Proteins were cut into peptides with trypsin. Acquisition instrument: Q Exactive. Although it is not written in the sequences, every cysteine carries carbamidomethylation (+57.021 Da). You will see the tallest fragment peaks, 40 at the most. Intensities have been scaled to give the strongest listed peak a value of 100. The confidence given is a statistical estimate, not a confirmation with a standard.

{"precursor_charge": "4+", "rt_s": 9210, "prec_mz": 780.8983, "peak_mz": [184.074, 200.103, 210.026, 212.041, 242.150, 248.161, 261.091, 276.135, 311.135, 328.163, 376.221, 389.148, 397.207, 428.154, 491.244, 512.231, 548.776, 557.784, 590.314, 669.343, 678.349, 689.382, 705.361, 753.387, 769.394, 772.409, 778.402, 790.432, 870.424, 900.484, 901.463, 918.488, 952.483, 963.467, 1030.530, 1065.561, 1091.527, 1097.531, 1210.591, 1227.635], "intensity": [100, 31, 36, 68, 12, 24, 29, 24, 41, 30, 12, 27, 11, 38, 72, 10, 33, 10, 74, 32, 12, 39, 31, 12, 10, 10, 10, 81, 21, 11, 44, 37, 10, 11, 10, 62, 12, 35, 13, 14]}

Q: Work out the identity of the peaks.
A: 200.103 b2+ | 242.150 internal LQ | 248.161 y2+ | 261.091 internal ME | 276.135 internal QF | 311.135 b3-NH3+ | 328.163 b3+ | 376.221 y3+ | 389.148 internal QME | 397.207 internal PLAD | 491.244 y4+ | 548.776 b10-H2O++ | 557.784 b10++ | 590.314 y5+ | 669.343 b12-H2O++ | 678.349 b12++ | 689.382 y6+ | 705.361 b13-NH3++ | 769.394 b14-NH3++ | 772.409 y7-H2O+ | 790.432 y7+ | 900.484 y8-H2O+ | 901.463 y8-NH3+ | 918.488 y8+ | 963.467 b17-NH3++ | 1065.561 y9+ | 1097.531 b10-NH3+ | 1227.635 b11+

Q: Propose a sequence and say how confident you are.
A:
#1 QAQFKPLADDLQAQMEQLFQTVVDQTK [0.99]

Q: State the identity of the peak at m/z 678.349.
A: The peak at m/z 678.349 belongs to b12++, i.e. the first 12 residues (QAQFKPLADDLQ), charge 2+.

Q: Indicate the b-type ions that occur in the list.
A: b2, b3, b10, b11 and b12.